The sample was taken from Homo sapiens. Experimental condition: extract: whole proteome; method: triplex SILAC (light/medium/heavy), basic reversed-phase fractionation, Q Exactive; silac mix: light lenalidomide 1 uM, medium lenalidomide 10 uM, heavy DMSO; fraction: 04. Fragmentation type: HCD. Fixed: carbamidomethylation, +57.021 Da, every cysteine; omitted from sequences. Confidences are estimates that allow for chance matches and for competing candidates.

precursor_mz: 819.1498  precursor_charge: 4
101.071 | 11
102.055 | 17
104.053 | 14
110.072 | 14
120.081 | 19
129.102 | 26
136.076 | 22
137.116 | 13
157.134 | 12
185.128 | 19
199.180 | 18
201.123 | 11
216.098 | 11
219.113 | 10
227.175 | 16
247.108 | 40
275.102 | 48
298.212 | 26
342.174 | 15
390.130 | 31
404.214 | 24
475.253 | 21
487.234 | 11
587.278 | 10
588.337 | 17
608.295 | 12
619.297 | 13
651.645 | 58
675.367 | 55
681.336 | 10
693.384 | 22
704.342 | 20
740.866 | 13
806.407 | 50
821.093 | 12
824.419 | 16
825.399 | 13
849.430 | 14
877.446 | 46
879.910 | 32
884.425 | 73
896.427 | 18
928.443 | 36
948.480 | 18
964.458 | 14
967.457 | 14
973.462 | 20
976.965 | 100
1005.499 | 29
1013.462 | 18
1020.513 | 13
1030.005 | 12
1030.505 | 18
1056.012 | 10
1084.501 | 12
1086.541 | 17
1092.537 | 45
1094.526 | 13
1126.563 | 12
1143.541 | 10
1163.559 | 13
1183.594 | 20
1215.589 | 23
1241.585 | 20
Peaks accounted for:
- 101.071: Imm-Q
- 102.055: Imm-E
- 104.053: Imm-M
- 129.102: y1-H2O
- 216.098: internal ASG
- 404.214: y4
- 475.253: y5
- 487.234: b8²⁺
- 588.337: y6
- 608.295: b10²⁺
- 675.367: y7
- 704.342: b18³⁺
- 806.407: y8
- 849.430: b14²⁺
- 877.446: y9
- 948.480: y10
- 973.462: b8
- 1005.499: y11
- 1030.005: y21²⁺
- 1030.505: y21²⁺ isotope
- 1056.012: b18²⁺
- 1086.541: b9
- 1092.537: y12
- 1094.526: y22²⁺
- 1163.559: y13
- 1215.589: b10
Peptide: MKEVELNELEPEKQPMNAASGAAMSLAGAEK
Conf.: 90%
PTMs: none
Elemental formula: C137H229N37O49S3
Matched intensity: 39%
Cleavages seen: 14 of 30
Protein: Amino acid transporter heavy chain SLC3A2 (SLC3A2, P08195)
Position in protein: 110-140
Organism: Homo sapiens
Observed mass: 3272.570 Da
Order taken from the database: M1-E8, P11-Q14, P15-A18, G28-K31